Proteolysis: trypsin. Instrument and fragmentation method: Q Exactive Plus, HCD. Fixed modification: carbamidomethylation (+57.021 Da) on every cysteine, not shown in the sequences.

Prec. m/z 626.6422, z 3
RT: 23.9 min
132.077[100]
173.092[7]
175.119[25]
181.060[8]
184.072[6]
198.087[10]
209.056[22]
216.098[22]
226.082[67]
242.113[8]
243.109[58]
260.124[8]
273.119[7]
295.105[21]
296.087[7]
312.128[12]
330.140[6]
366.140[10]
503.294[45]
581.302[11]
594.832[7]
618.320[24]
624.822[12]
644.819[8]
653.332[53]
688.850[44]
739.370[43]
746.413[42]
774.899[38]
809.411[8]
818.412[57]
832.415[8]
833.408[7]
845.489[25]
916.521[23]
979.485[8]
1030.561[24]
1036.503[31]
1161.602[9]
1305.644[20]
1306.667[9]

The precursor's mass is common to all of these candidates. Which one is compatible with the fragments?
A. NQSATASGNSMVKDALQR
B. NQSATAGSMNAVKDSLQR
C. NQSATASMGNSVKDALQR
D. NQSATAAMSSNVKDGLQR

NQSATAGSMNAVKDSLQR, listed as B. Ion matches (b and y): 11 for A, 18 for B, 11 for C and 9 for D.

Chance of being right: 99%
Identified fragments: {"175.119": "y1", "503.294": "y4", "618.320": "y5", "746.413": "y6", "845.489": "y7", "916.521": "y8", "1030.561": "y9", "1161.602": "y10", "581.302": "y10(2+)", "624.822": "y11(2+)", "1305.644": "y12", "653.332": "y12(2+)", "688.850": "y13(2+)", "739.370": "y14(2+)", "774.899": "y15(2+)", "818.412": "y16(2+)", "243.109": "b2", "330.140": "b3", "644.819": "y12-NH3(2+)", "809.411": "y16-H2O(2+)", "226.082": "b2-NH3", "312.128": "b3-H2O", "173.092": "internal AT", "242.113": "internal SAT-H2O", "260.124": "internal SAT"}
Probably mixed in: SQGFEAETNLR (2+, m/z 626.30): b2 216.098, b3 273.119, y7 832.415, y8 979.485, y9 1036.503